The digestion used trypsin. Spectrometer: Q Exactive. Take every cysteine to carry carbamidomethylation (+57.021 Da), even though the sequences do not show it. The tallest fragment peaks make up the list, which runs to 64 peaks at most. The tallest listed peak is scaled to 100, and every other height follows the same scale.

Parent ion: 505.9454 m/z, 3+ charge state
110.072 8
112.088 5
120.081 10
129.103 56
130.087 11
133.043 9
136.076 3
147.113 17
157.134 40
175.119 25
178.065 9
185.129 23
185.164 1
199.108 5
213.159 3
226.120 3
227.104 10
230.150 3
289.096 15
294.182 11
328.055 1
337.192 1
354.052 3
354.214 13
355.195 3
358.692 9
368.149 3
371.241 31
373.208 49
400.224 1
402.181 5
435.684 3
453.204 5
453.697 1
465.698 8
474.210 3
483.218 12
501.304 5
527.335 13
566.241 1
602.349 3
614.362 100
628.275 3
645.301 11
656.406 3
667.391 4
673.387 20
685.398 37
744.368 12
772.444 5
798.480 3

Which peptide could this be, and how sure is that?
CQLKDVVATKPEK
Probability correct: 99%
Also possible: none in contention

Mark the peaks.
{"147.113": "y1", "373.208": "y3", "501.304": "y4", "602.349": "y5", "673.387": "y6", "337.192": "y6²⁺", "772.444": "y7", "614.362": "y11²⁺", "289.096": "b2", "402.181": "b3", "645.301": "b5", "744.368": "b6", "129.103": "y1-H2O", "130.087": "y1-NH3", "355.195": "y3-H2O", "628.275": "b5-NH3", "133.043": "a1", "199.108": "internal PE-CO", "227.104": "internal PE", "230.150": "internal TK"}